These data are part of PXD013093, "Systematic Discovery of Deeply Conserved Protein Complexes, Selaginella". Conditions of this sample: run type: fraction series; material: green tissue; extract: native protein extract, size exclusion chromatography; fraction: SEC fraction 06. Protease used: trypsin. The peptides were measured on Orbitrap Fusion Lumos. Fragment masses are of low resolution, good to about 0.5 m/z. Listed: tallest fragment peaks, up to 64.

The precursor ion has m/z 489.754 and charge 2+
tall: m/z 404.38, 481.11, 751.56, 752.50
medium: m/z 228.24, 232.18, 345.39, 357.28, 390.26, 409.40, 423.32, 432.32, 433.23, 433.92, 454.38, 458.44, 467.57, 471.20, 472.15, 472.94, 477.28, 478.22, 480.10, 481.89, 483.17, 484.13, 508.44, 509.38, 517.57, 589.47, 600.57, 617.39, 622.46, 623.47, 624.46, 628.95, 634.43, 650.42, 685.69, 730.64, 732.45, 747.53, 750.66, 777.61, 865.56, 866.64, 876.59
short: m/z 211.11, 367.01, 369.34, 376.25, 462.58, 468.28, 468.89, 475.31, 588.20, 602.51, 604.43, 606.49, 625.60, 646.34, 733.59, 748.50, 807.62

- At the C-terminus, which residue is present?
  Arginine (R).

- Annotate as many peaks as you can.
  {"232.18": "y2", "345.39": "y3", "508.44": "y4", "622.46": "y5", "751.56": "y6", "865.56": "y7", "228.24": "b2", "357.28": "b3", "634.43": "b5", "747.53": "b6", "604.43": "y5-H2O", "454.38": "b4-NH3", "617.39": "b5-NH3", "481.11": "parent-H2O(2+)", "623.47": "y5 isotope", "748.50": "b6 isotope", "752.50": "y6 isotope", "866.64": "y7 isotope"}

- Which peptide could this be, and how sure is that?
  INENYIGR, probability 0.99

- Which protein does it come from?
  carotenoid 9,10-dioxygenase (CCD1A-2, D8T1H5), residues 427 to 434 (other genes whose proteins hold it: 2).

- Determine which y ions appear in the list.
  y2, y3, y4, y5, y6 and y7.

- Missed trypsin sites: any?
  No site was missed.

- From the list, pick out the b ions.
  b2, b3, b5 and b6.